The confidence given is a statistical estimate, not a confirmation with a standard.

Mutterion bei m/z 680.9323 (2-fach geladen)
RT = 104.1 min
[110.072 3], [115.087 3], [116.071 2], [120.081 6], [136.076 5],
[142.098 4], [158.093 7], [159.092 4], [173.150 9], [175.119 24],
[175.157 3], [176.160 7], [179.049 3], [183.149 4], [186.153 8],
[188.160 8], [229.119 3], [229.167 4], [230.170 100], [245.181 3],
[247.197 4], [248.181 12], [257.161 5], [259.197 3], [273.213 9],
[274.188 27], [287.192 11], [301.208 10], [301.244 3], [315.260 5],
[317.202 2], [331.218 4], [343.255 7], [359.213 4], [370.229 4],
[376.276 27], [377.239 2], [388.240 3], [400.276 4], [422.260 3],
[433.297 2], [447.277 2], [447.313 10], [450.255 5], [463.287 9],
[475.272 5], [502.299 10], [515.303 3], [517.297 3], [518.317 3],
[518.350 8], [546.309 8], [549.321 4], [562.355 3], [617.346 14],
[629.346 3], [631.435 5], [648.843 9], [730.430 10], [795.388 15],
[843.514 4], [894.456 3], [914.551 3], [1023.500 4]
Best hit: (+229.16)-ASSAALLAAK(+229.16)
Confidence: 99%
Elemental formula: C55[13C]8H111N13[15N]2O17 | Monoisotopic mass: 1359.8491 Da | Matched intensity: 44% | Bonds covered: 9 of 9 | Species: Emiliania huxleyi | Neutral mass: 1359.850 Da | Order not fixed by the main ion series: none
Peak assignments: 230.170: whole tag, 273.213: a(1), 301.208: b(1), 370.229: b(2)-H2O, 376.276: y(1), 388.240: b(2), 447.277: a(3), 447.313: y(2), 475.272: b(3), 518.317: a(4), 518.350: y(3), 546.309: b(4), 617.346: b(5), 631.435: y(4), 730.430: b(6), 843.514: b(7), 914.551: b(8)

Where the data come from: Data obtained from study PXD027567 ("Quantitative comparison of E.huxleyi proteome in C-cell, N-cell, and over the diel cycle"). The biological source of the sample is Emiliania huxleyi. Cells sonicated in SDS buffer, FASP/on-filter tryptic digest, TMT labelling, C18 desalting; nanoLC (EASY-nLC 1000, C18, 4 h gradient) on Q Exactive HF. For digestion, trypsin was used. The measurements used Q Exactive HF as the mass spectrometer and HCD for fragmentation.